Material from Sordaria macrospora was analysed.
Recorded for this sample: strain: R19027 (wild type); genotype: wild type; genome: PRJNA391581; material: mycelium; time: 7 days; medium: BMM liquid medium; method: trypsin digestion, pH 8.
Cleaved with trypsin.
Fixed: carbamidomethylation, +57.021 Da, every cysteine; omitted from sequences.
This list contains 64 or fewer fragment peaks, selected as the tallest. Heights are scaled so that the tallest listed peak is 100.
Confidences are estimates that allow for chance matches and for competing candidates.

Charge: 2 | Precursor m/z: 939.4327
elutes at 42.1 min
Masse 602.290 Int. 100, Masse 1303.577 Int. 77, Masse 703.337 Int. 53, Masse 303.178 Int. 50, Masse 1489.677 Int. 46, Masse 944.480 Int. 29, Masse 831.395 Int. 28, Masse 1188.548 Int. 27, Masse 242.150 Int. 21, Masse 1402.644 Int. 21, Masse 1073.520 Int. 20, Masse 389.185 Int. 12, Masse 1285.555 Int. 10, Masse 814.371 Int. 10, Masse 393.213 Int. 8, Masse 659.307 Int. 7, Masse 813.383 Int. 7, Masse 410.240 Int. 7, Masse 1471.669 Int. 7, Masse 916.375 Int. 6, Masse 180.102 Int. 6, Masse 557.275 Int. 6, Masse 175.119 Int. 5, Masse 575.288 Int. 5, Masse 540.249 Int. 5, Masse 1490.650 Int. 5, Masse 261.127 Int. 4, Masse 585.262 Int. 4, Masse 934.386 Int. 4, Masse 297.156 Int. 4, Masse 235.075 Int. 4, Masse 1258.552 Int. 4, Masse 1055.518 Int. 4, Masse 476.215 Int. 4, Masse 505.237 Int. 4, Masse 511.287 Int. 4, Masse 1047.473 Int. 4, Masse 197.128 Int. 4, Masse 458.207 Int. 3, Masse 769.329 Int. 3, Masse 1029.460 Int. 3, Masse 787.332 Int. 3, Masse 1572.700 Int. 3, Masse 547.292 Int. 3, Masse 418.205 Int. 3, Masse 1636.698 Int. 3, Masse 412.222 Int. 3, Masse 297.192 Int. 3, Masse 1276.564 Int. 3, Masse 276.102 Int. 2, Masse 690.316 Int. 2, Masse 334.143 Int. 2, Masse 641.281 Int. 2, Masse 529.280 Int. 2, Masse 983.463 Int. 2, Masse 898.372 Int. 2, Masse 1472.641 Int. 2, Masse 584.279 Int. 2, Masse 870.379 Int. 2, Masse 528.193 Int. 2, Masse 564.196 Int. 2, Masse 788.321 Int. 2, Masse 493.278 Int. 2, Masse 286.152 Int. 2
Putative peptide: GALM[Oxidation]SVDDELQTPSDQR [0.99]
Molecular formula: C75H124N22O32S
Calculated mass: 1876.8473 Da
Cleavages seen: 14 of 16
From protein: Pyrimidine-specific carbamoyl phosphate synthase-aspartate carbamoyl transferase (SMACR_00930, A0A8S8ZWV7)
Position in protein: 841-857
Organism: Sordaria macrospora
Stretches of unproven order: G1-L3
Assigned peaks: y1+ (175.119), y2+ (303.178), y3+ (418.205), y4+ (505.237), y5+ (602.290), y6+ (703.337), y7+ (831.395), y8+ (944.480), y9+ (1073.520), y10+ (1188.548), y11+ (1303.577), y12+ (1402.644), y13+ (1489.677), y14+ (1636.698), b3+ (242.150), b4+ (389.185), b5+ (476.215), b6+ (575.288), b7+ (690.316), b9+ (934.386), b10+ (1047.473), b12+ (1276.564), y2-NH3+ (286.152), y5-H2O+ (584.279), y5-NH3+ (585.262), y7-H2O+ (813.383), y7-NH3+ (814.371), y9-H2O+ (1055.518), y11-H2O+ (1285.555), y13-H2O+ (1471.669), y13-NH3+ (1472.641), b5-CH4SO+ (412.222), b5-H2O+ (458.207), b6-CH4SO+ (511.287), b6-H2O+ (557.275), b8-H2O+ (787.332), b9-CH4SO+ (870.379), b9-H2O+ (916.375), b10-CH4SO+ (983.463), b10-H2O+ (1029.460), b12-H2O+ (1258.552), a6+ (547.292), M[Oxidation]S internal (235.075), LM[Oxidation] internal (261.127), M[Oxidation]SV internal (334.143)